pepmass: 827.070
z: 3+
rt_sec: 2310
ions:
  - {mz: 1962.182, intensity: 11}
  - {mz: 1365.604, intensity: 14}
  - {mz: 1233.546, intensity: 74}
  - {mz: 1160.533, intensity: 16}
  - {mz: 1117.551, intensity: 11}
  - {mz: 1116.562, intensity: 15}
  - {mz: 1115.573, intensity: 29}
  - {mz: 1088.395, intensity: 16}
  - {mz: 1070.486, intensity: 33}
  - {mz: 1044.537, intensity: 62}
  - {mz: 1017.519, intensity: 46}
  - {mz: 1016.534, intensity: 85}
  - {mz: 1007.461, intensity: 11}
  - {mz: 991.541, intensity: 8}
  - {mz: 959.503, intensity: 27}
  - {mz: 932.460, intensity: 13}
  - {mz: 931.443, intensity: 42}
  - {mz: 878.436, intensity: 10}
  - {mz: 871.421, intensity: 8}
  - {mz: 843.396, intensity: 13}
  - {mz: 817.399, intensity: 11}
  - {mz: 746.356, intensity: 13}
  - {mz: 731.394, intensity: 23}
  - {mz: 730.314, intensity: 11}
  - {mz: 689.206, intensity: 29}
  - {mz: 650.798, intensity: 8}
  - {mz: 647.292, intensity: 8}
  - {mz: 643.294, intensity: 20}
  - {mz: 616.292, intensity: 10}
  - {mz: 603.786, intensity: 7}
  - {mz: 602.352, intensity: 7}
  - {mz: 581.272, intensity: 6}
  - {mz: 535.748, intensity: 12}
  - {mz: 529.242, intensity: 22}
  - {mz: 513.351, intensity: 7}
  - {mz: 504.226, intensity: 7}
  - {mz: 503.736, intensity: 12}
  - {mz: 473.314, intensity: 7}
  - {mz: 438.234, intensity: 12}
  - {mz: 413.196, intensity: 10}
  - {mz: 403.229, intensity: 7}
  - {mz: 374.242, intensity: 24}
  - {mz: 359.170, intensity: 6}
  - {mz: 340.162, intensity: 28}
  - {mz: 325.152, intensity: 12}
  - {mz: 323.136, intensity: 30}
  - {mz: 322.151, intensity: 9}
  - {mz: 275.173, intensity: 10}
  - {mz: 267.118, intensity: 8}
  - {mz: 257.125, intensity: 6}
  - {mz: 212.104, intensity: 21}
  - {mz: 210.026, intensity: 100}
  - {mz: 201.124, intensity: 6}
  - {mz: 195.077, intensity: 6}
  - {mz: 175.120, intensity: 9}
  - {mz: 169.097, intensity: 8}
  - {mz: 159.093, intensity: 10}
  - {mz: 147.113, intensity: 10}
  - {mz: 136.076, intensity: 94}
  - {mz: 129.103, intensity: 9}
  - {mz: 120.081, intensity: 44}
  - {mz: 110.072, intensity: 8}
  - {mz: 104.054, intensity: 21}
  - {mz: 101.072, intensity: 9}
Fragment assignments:
Imm-Y: 136.076
y9: 1016.534
b10: 1233.546
Imm-F: 120.081
b9: 1070.486
y10: 1115.573
y8: 959.503
y3: 374.242
y6: 731.394
b4: 529.242
Imm-M: 104.054
b9^2: 535.748
y2: 275.173
y1: 147.113
y1-H2O: 129.103
Imm-Q: 101.072
int(PA): 169.097
Imm-H: 110.072
y4: 473.314
y5: 602.352
Proposed peptide: YDHLPEPAFYMVGDIEEVVQK
Confidence in the match: high
Chemical formula: C114H167N25O35S
Matched intensity: 43%
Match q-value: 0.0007
Protein match: ATP synthase subunit beta (ACA1_367940, L8GXZ0)
Location: 519-539
Protein's organism: Acanthamoeba castellanii

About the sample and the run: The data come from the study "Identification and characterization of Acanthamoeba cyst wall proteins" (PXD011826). The biological material was derived from Acanthamoeba castellanii str. Neff. The proteins had been digested by trypsin.